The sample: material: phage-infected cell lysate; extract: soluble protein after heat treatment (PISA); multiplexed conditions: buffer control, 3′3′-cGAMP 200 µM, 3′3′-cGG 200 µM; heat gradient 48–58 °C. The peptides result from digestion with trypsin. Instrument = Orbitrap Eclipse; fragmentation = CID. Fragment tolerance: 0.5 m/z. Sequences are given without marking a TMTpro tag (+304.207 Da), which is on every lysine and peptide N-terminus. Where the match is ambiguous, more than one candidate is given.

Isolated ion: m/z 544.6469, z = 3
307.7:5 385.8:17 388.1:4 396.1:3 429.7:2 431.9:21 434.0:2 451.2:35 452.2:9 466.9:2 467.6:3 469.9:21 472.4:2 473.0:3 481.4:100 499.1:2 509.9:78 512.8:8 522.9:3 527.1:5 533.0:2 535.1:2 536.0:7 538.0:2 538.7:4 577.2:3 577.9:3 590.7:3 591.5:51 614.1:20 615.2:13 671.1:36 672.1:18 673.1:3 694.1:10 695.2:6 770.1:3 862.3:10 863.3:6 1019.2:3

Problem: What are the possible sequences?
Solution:
* EPYPAVGYK 0.99

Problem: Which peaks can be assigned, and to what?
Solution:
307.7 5 unknown
385.8 17 y4^2+
388.1 4 unknown
396.1 3 b4^2+
429.7 2 unknown
431.9 21 b5^2+
434.0 2 b1
451.2 35 y1
452.2 9 y1 M+1
466.9 2 unknown
467.6 3 unknown
469.9 21 y6^2+
472.4 2 unknown
473.0 3 unknown
481.4 100 b6^2+
499.1 2 unknown
509.9 78 b7^2+
512.8 8 unknown
522.9 3 unknown
527.1 5 unknown
533.0 2 unknown
535.1 2 unknown
536.0 7 unknown
538.0 2 unknown
538.7 4 unknown
577.2 3 unknown
577.9 3 unknown
590.7 3 unknown
591.5 51 b8^2+
614.1 20 y2
615.2 13 unknown
671.1 36 y3
672.1 18 y3 M+1
673.1 3 unknown
694.1 10 b3
695.2 6 b3 M+1
770.1 3 y4
862.3 10 b5
863.3 6 b5 M+1
1019.2 3 unknown

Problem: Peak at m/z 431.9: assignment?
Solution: That's b5^2+ at m/z 431.9, in other words the first 5 residues (EPYPA), charge 2+.

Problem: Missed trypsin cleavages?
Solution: None.

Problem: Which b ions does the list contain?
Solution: b1, b3, b4, b5, b6, b7 and b8.

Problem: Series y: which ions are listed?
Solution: y1, y2, y3, y4 and y6.